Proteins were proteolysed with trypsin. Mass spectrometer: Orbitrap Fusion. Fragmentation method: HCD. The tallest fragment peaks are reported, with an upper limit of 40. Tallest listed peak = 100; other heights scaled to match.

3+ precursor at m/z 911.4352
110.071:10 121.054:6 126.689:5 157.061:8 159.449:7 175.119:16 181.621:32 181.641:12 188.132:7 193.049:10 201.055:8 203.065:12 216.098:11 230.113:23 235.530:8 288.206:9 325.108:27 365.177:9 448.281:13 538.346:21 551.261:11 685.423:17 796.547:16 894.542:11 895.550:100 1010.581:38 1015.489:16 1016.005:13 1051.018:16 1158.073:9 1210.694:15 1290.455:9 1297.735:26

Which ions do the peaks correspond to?
175.12,y1 +R
288.21,y2 +L
538.35,y4 +HI
685.42,y5 +F
895.55,y7 +PI
448.28,y7++
1010.58,y8 +D
1210.69,y10 +SI
1297.74,y11 +S
1015.49,y18++
1051.02,y19++ +A
1158.07,y21++ +TL
203.07,b2 +SD
216.10,int SQ
230.11,int QT
110.07,imm H

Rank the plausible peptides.
SDSQTLATGSDENESSIDPIFHILR (0.99)

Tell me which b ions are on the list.
b2.